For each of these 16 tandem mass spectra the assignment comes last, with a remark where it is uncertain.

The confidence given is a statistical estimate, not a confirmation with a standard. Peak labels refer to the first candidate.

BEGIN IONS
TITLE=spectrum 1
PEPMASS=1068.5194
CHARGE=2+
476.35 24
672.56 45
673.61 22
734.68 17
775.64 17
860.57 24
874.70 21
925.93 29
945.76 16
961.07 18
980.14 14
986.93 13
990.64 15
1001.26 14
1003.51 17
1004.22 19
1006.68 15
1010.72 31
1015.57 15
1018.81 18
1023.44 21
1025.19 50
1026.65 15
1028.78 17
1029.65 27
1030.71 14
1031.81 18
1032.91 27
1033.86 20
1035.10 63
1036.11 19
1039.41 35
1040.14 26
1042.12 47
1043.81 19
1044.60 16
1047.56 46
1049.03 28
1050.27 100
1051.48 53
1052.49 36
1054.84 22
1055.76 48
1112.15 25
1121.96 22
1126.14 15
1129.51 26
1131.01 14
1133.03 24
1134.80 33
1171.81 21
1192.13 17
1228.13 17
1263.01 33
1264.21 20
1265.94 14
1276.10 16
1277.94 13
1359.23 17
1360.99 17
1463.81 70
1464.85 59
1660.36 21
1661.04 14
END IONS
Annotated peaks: 476.35 (y5) | 672.56 (y7 +PV) | 860.57 (y9 +GM) | 961.07 (y21(2+)) | 1010.72 (y22(2+) +V) | 1463.81 (b16) | 673.61 (y7 13C) | 1464.85 (b16 13C)
ID: DVAGHGTHVASTAAGMPVSGANK picked at isotope +1 (prob. 50%) or something else (prob. 50%)

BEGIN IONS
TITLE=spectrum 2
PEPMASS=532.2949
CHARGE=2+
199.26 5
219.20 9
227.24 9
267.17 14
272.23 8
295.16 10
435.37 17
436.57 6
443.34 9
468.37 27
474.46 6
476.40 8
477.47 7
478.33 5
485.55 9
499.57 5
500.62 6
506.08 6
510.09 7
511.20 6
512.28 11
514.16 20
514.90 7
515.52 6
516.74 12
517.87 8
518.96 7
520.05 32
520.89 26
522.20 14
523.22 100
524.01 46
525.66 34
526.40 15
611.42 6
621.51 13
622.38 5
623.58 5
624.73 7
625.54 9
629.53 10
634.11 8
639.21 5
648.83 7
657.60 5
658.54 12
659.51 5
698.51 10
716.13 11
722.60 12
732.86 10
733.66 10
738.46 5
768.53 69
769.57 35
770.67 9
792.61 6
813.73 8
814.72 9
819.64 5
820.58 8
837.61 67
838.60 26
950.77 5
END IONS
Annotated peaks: 272.23 (y2 +PR) | 435.37 (y3 +Y) | 621.51 (y5 +SV) | 722.60 (y6 +T) | 837.61 (y7 +D) | 950.77 (y8 +L) | 227.24 (b2 +IL) | 443.34 (b4 +DT) | 629.53 (b6 +SV) | 792.61 (b7 +Y) | 819.64 (y7-18) | 611.42 (b6-18) | 199.26 (a2) | 523.22 (parent-18(2+)) | 622.38 (y5 13C) | 838.60 (y7 13C)
ID: ILDTSVYPR (prob. 99%)

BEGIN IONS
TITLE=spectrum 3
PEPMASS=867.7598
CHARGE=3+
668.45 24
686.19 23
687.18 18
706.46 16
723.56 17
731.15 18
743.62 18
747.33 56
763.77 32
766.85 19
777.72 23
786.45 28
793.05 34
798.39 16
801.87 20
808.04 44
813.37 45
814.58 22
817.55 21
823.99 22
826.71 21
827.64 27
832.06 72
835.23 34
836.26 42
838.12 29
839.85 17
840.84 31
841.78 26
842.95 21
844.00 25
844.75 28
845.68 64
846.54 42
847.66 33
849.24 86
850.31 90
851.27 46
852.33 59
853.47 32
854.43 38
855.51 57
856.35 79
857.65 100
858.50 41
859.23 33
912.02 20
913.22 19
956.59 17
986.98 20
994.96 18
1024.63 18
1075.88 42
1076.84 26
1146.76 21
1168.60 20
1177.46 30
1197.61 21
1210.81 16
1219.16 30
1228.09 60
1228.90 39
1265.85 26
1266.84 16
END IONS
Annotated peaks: 743.62 (b7) | 857.65 (b9 +GG) | 763.77 (b16(2+)) | 912.02 (b19(2+) +PLS) | 1228.09 (b26(2+)) | 858.50 (b9 13C)
ID: TKETIGLGGPGNNTNAPLSGSGNNTTQ picked at isotope +1 (prob. 35%) or something else (prob. 65%)

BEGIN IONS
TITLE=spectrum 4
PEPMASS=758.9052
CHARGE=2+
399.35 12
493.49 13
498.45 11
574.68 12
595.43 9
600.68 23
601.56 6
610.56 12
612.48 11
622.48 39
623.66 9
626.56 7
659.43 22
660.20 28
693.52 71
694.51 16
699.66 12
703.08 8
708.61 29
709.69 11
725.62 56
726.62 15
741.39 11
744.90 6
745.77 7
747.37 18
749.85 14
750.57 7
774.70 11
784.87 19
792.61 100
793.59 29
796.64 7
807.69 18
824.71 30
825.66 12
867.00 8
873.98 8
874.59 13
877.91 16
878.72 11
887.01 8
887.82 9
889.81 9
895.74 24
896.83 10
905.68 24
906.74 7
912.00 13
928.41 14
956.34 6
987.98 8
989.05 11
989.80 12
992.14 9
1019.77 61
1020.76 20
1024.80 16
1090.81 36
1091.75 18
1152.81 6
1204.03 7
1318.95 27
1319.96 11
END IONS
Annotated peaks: 493.49 (y3 +QW(diox)K) | 622.48 (y4 +E) | 693.52 (y5 +A) | 792.61 (y6 +V) | 905.68 (y7 +I) | 1019.77 (y8 +N) | 1090.81 (y9 +A) | 1204.03 (y10 +L) | 1318.95 (y11 +D) | 660.20 (y11(2+)) | 498.45 (b5) | 612.48 (b6 +N) | 725.62 (b7 +I) | 824.71 (b8 +V) | 895.74 (b9 +A) | 1024.80 (b10 +E) | 1152.81 (b11 +Q) | 595.43 (b6-17) | 708.61 (b7-17) | 807.69 (b8-17) | 796.64 (a8) | 623.66 (y4 13C) | 694.51 (y5 13C) | 726.62 (b7 13C) | 793.59 (y6 13C) | 825.66 (b8 13C) | 896.83 (b9 13C) | 906.74 (y7 13C) | 1020.76 (y8 13C) | 1091.75 (y9 13C) | 1319.96 (y11 13C)
ID: VVDLANIVAEQW(diox)K (prob. 90%)

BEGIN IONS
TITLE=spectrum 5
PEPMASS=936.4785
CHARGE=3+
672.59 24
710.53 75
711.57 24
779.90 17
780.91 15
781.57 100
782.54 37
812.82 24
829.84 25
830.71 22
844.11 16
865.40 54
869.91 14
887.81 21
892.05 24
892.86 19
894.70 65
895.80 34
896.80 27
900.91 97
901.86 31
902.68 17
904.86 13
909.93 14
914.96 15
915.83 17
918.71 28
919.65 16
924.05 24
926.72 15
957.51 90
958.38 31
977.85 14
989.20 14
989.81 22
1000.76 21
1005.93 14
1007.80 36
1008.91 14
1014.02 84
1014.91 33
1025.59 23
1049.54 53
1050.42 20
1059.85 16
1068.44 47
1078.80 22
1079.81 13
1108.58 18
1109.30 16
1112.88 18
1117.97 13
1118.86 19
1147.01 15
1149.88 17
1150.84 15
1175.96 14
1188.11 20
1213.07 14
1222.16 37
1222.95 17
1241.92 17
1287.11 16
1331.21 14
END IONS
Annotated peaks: 710.53 (y6) | 781.57 (y7 +A) | 894.70 (y8 +L) | 1007.80 (y9 +L) | 1078.80 (y10 +A) | 1149.88 (y11 +A) | 904.86 (y17(2+)) | 989.81 (y19(2+) +GI) | 1147.01 (y23(2+)) | 672.59 (b7) | 1000.76 (b11) | 865.40 (b18(2+)) | 900.91 (b19(2+) +A) | 957.51 (b20(2+) +L) | 1014.02 (b21(2+) +L) | 1049.54 (b22(2+) +A) | 1222.16 (b25(2+) +DET) | 711.57 (y6 13C) | 782.54 (y7 13C) | 895.80 (y8 13C) | 1008.91 (y9 13C) | 1079.81 (y10 13C) | 1150.84 (y11 13C)
ID: IIMSAGVSAGIDSN(deam)LEVAALLADETM(ox)AK (prob. 80%) or something else (prob. 20%)

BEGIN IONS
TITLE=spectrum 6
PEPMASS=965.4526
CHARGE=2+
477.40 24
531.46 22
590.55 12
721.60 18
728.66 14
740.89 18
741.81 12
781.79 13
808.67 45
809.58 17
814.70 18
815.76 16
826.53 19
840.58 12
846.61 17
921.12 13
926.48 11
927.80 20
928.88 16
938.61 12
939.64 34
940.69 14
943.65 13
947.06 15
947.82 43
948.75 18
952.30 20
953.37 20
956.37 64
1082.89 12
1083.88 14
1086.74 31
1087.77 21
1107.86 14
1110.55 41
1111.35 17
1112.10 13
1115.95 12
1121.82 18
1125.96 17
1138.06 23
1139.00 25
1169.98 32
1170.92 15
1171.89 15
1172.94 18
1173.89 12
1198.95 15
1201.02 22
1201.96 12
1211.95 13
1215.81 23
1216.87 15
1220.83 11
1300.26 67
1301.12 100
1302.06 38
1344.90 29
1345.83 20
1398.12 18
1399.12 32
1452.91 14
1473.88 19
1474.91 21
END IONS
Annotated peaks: 477.40 (y4) | 590.55 (y5 +I) | 721.60 (y6 +M) | 808.67 (y7 +S) | 939.64 (y8 +M) | 1086.74 (y9 +F) | 1215.81 (y10 +E) | 1344.90 (y11 +E) | 1473.88 (y12 +E) | 1121.82 (b9) | 1452.91 (b12 +SMI) | 826.53 (b7-17) | 956.37 (parent-18(2+)) | 809.58 (y7 13C) | 940.69 (y8 13C) | 1087.77 (y9 13C) | 1216.87 (y10 13C) | 1345.83 (y11 13C) | 1474.91 (y12 13C)
ID: QTLLEEEFMSMISNEK picked at isotope +1 (prob. 99%)

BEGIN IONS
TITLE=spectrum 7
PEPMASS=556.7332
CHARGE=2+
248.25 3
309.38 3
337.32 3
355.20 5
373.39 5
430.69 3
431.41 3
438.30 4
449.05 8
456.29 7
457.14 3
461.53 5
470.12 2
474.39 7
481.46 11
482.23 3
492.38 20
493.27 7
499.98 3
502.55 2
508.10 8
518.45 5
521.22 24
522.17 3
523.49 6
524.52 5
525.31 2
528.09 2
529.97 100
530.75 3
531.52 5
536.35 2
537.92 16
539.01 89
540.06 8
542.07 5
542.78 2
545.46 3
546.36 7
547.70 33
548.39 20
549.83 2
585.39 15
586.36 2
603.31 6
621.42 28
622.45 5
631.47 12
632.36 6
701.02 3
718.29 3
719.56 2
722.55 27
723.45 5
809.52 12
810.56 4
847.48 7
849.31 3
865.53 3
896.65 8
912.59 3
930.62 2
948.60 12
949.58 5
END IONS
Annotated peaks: 248.25 (y2 +TK) | 722.55 (y6) | 809.52 (y7 +S) | 896.65 (y8 +S) | 449.05 (y8(2+)) | 865.53 (b8) | 373.39 (b4-18) | 847.48 (b8-18) | 948.60 (b9-18) | 492.38 (y4 or b5) | 621.42 (y5 or b6) | 547.70 (parent-18(2+)) | 723.45 (y6 13C) | 810.56 (y7 13C) | 949.58 (b9-18 13C)
ID: ESSSTEDETK (prob. 99%)

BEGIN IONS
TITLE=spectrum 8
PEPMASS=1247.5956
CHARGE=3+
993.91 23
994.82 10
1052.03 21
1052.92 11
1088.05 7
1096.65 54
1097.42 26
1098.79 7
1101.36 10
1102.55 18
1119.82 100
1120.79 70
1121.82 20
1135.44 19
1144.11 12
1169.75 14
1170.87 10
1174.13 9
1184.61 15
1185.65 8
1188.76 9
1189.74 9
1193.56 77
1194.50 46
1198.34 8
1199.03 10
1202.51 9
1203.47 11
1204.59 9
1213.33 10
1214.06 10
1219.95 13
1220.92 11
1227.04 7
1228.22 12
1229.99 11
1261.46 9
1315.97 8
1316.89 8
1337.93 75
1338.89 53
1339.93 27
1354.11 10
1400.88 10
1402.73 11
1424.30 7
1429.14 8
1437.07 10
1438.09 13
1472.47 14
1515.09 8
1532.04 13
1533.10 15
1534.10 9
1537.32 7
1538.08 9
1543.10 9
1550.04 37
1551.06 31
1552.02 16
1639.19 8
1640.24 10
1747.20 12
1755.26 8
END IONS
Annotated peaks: 1438.09 (y13) | 1096.65 (y21(2+)) | 1214.06 (y23(2+) +SF) | 1429.14 (y28(2+)) | 1472.47 (y29(2+) +S) | 1315.97 (b14) | 1402.73 (b15 +S) | 1550.04 (b16 +F) | 1202.51 (b25(2+)) | 1169.75 (b13-18) | 1532.04 (b16-18) | 1193.56 (b25-18(2+)) | 1424.30 (b29-18(2+)) | 1170.87 (b13-18 13C) | 1316.89 (b14 13C) | 1551.06 (b16 13C)
ID: SPASVEVQSGGSTQSFPVEAGVTTVSMPFQ(deam)EGQQSAK (prob. 15%) or SPASVEVQSGGSTQSFPVEAGVTTVSMPFQEGQ(deam)QSAK (prob. 10%) or SPASVEVQSGGSTQSFPVEAGVTTVSMPFQEGQQ(deam)SAK (prob. 10%) or SPASVEVQSGGSTQ(deam)SFPVEAGVTTVSMPFQEGQQSAK (prob. 5%) or something else (prob. 60%)
Too few site-determining ions to place the modification firmly.

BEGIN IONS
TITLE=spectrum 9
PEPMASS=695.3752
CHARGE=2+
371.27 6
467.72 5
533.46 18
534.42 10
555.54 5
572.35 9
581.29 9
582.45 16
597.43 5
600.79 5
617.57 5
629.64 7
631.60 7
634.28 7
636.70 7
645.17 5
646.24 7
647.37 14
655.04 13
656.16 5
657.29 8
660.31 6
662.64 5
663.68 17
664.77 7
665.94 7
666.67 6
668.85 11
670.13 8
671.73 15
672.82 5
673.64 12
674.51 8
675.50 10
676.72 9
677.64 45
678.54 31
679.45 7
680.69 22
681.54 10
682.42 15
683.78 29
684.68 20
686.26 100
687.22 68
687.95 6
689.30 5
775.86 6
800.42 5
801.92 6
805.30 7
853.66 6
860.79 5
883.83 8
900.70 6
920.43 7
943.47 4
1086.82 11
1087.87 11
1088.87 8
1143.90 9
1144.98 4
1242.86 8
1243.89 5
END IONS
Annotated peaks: 597.43 (b5) | 900.70 (b8 +SSE) | 1086.82 (b10 +AD) | 1143.90 (b11 +G) | 1242.86 (b12 +V) | 666.67 (b6-18) | 686.26 (parent-18(2+)) | 1144.98 (b11 13C) | 1243.89 (b12 13C)
ID: RVEVLSSEADGVK picked at isotope +1 (prob. 90%)

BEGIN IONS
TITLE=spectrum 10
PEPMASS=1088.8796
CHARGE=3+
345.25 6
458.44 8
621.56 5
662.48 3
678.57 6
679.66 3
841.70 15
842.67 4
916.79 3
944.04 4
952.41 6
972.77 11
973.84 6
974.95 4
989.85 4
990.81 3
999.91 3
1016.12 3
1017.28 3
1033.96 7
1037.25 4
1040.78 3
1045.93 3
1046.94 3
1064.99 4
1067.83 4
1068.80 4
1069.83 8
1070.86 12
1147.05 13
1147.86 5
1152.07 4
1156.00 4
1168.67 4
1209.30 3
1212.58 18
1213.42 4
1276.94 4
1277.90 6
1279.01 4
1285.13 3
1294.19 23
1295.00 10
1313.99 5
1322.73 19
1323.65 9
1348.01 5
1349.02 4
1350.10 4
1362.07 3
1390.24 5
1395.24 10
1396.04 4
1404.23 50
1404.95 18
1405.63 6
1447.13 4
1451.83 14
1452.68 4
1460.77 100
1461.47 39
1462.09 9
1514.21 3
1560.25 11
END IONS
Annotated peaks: 458.44 (y4) | 621.56 (y5 +Y) | 678.57 (y6 +G) | 841.70 (y7 +Y) | 972.77 (y8 +M) | 1362.07 (y11 +YLL) | 916.79 (b16(2+)) | 952.41 (b17(2+) +A) | 1147.05 (b20(2+) +YLL) | 1212.58 (b21(2+) +M) | 1068.80 (y9-17) | 679.66 (y6 13C) | 842.67 (y7 13C) | 973.84 (y8 13C)
ID: GYPIEELAEHSTYLEVAYLLMYGYLPTK picked at isotope +1 (prob. 80%) or something else (prob. 20%)

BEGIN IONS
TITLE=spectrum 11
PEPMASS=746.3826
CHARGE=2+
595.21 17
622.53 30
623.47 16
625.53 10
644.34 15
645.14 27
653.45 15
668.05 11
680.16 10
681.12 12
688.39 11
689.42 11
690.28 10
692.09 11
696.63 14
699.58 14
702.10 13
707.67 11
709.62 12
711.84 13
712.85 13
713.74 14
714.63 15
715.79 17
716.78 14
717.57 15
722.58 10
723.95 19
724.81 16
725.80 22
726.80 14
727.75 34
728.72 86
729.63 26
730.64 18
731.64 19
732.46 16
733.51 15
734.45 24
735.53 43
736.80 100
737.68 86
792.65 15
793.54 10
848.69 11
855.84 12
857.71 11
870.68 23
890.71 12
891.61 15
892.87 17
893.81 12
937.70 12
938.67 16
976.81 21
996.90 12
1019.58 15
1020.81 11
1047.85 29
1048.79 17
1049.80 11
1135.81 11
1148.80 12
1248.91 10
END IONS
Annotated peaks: 622.53 (y6) | 735.53 (y7 +I) | 848.69 (y8 +L) | 976.81 (y9 +Q) | 1047.85 (y10 +A) | 870.68 (b8) | 717.57 (y7-18) | 1048.79 (y10 13C)
ID: SEEVAQLITTESGK (prob. 40%) or something else (prob. 60%)

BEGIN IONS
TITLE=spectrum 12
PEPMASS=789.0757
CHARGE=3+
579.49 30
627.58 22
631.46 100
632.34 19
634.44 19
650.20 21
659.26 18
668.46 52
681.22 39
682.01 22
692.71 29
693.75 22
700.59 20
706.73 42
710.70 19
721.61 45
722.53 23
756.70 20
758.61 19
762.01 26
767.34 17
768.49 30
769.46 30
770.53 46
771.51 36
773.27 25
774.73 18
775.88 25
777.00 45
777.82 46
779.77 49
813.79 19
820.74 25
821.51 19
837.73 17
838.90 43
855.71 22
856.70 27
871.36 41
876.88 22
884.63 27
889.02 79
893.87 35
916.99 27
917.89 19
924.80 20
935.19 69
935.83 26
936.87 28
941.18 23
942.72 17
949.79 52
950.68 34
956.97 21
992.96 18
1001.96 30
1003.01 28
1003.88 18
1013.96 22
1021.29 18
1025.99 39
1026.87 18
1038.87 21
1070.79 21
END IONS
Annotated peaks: 579.49 (y5) | 769.46 (b6) | 659.26 (b11(2+)) | 773.27 (b13(2+) +LD) | 893.87 (b15(2+) +QI)
ID: IIDKIWM(ox)ELGTLDQISESEK picked at isotope +1 (prob. 35%) or something else (prob. 65%)

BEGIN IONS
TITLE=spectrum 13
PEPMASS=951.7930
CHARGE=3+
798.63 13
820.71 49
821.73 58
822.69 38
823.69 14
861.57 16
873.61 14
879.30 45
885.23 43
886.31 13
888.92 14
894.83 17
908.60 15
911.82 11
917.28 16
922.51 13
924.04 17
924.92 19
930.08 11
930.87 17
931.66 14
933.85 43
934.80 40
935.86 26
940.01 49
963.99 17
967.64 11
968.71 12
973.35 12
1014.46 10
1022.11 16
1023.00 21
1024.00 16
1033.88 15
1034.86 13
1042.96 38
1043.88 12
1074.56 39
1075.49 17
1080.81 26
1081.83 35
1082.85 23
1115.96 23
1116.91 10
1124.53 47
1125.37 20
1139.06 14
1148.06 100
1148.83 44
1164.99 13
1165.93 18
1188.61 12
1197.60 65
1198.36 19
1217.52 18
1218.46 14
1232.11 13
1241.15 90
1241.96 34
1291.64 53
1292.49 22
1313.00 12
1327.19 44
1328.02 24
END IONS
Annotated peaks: 917.28 (y16(2+)) | 1074.56 (y19(2+) +TTI) | 1148.06 (y20(2+) +M(ox)) | 1197.60 (y21(2+) +V) | 1241.15 (y22(2+) +S) | 1291.64 (y23(2+) +T) | 1327.19 (y24(2+) +A) | 885.23 (y24(3+)) | 922.51 (b18(2+))
ID: AEATSVM(ox)TTIEILATHSADEEYLGQ(deam)R (prob. 70%) or something else (prob. 30%)

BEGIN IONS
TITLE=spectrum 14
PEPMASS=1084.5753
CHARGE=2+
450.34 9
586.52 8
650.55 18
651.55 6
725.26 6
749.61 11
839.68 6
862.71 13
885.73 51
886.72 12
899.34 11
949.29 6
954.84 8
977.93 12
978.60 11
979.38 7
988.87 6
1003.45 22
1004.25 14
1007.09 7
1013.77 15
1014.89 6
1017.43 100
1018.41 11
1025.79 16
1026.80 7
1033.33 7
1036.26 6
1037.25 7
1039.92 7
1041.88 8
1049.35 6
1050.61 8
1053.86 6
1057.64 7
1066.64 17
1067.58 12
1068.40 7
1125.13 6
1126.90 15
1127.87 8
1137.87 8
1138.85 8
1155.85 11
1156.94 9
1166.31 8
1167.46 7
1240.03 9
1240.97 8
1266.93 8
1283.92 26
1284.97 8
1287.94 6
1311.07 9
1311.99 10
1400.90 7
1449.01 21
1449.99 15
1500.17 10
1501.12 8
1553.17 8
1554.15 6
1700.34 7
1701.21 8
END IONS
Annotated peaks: 450.34 (y3 +QM(ox)R) | 650.55 (y5 +TV) | 749.61 (y6 +V) | 862.71 (y7 +L) | 1025.79 (y8 +Y) | 1126.90 (y9 +T) | 1240.03 (y10 +L) | 1311.07 (y11 +A) | 1553.17 (y13 +NQ) | 1041.88 (b10) | 839.68 (b8-18) | 1287.94 (b12-18) | 1400.90 (b13-18) | 1013.77 (a10) | 651.55 (y5 13C) | 1026.80 (y8 13C) | 1127.87 (y9 13C) | 1240.97 (y10 13C) | 1554.15 (y13 13C)
ID: VTEATINQALTYLVTVQM(ox)R picked at isotope +1 (prob. 99%)

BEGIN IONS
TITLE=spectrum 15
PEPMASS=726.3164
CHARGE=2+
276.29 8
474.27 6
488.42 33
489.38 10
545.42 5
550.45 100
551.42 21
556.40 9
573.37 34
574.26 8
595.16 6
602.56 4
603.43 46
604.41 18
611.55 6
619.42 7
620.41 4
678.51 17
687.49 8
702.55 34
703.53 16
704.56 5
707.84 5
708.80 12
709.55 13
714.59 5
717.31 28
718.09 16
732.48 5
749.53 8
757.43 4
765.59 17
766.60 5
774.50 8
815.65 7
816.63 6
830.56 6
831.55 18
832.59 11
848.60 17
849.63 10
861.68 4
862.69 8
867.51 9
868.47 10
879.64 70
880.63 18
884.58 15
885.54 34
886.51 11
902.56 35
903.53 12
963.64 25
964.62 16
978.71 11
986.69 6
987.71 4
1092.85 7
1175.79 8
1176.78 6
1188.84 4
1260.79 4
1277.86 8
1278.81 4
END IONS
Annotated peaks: 276.29 (y2 +TR) | 488.42 (y4 +PD) | 603.43 (y5 +D) | 702.55 (y6 +V) | 815.65 (y7 +L) | 1277.86 (b12) | 619.42 (b6-18) | 732.48 (b7-18) | 831.55 (b8-18) | 1260.79 (b12-17) | 717.31 (parent-18(2+)) | 489.38 (y4 13C) | 604.41 (y5 13C) | 703.53 (y6 13C) | 1278.81 (b12 13C)
ID: FDSDGN(deam)LVDPDTR (prob. 65%) or something else (prob. 35%)

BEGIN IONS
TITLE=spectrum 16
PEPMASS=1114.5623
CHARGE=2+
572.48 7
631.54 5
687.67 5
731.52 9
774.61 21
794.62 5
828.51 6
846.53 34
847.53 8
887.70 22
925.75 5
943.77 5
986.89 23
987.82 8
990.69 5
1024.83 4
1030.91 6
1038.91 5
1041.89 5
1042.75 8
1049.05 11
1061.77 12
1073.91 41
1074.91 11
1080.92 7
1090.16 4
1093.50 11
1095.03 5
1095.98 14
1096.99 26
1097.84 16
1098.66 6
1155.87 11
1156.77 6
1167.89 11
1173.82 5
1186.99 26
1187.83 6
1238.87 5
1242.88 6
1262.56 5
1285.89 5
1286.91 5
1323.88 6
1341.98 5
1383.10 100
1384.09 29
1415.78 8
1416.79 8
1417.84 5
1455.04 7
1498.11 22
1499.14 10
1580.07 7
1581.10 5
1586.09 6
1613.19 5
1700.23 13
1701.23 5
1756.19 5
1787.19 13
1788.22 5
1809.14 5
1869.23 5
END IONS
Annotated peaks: 572.48 (y6) | 687.67 (y7 +D) | 774.61 (y8 +S) | 887.70 (y9 +I) | 986.89 (y10 +V) | 1073.91 (y11 +S) | 1186.99 (y12 +L) | 1285.89 (y13 +V) | 1383.10 (y14 +P) | 1498.11 (y15 +D) | 1613.19 (y16 +D) | 1700.23 (y17 +S) | 1787.19 (y18 +S) | 1030.91 (y20(2+) +SW) | 731.52 (b7) | 846.53 (b8 +D) | 943.77 (b9 +P) | 1042.75 (b10 +V) | 1155.87 (b11 +L) | 1242.88 (b12 +S) | 1341.98 (b13 +V) | 1455.04 (b14 +I) | 1756.19 (b17 +SDV) | 1869.23 (b18 +L) | 828.51 (b8-18) | 925.75 (b9-18) | 1024.83 (b10-18) | 1323.88 (b13-18) | 847.53 (b8 13C) | 987.82 (y10 13C) | 1074.91 (y11 13C) | 1156.77 (b11 13C) | 1187.83 (y12 13C) | 1286.91 (y13 13C) | 1384.09 (y14 13C) | 1499.14 (y15 13C) | 1701.23 (y17 13C) | 1788.22 (y18 13C)
ID: PASWSSDDPVLSVISDVLAGGR (prob. 99%)

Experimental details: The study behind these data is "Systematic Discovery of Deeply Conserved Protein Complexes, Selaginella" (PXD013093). Sampled organism(s): Selaginella moellendorffii. The proteins underwent trypsin digestion. Spectra were acquired on Orbitrap Fusion Lumos. Fragment masses are of low resolution, good to about 0.5 m/z.